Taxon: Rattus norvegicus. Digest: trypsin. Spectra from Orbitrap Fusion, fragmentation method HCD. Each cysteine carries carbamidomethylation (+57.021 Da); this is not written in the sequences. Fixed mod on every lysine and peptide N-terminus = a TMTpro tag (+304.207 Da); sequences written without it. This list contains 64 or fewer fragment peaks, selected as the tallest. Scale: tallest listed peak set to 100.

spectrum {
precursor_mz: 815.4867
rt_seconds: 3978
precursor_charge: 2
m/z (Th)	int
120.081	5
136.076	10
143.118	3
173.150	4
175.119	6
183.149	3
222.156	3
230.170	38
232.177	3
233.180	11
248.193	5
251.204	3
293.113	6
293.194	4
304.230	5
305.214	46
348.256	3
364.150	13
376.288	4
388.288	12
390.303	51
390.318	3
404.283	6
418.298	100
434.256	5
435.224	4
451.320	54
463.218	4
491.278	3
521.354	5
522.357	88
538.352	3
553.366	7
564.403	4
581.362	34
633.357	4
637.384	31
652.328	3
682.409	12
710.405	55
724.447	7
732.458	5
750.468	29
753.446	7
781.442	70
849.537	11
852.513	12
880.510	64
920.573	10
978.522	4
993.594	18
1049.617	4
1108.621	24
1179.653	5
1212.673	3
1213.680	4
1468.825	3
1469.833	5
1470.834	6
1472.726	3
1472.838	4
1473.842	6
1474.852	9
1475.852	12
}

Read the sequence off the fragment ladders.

Taking the precursor at m/z 815.4867 with its charge of 2+, we get a neutral mass of 1628.959 Da.

y ladder (C-terminus first), start = water + proton (19.018):
y1 451.320: +432.302 = K(+304.21)
y2 522.357: +71.037 = A
y3 637.384: +115.027 = D
y4 750.468: +113.084 = L/I
y5 849.537: +99.069 = V
y6 920.573: +71.036 = A
y7 1049.617: +129.044 = E
y8 1212.673: +163.056 = Y
Beyond the last y ion, up to the whole peptide (MH+): 417.29 = L/I with the terminal +304.21

b ladder from the N-terminus, baseline proton = 1.007:
b1 418.298: +417.291 = L/I with the terminal +304.21
b2 581.362: +163.064 = Y
b3 710.405: +129.043 = E
b4 781.442: +71.037 = A
b5 880.510: +99.068 = V
b6 993.594: +113.084 = L/I
b7 1108.621: +115.027 = D
b8 1179.653: +71.032 = A
From the final b ion to the full peptide (MH+, water subtracted): 432.30 = K(+304.21)

Answer: the peptide is LYEAVIDAK, with calculated mass 1628.963 Da. The ladders do not distinguish L from I.

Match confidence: confident
Peaks accounted for:
imm(Y): 136.076
internal-YE: 293.113
whole tag: 305.214
internal-YEA: 364.150
a1: 390.303
b1: 418.298
y1: 451.320
internal-YEAV: 463.218
y2: 522.357
a2: 553.366
b2: 581.362
y3: 637.384
a3: 682.409
b3: 710.405
y4-H2O: 732.458
y4: 750.468
a4: 753.446
b4: 781.442
y5: 849.537
a5: 852.513
b5: 880.510
y6: 920.573
b6: 993.594
y7: 1049.617
b7: 1108.621
b8: 1179.653
y8: 1212.673
y8 13C: 1213.680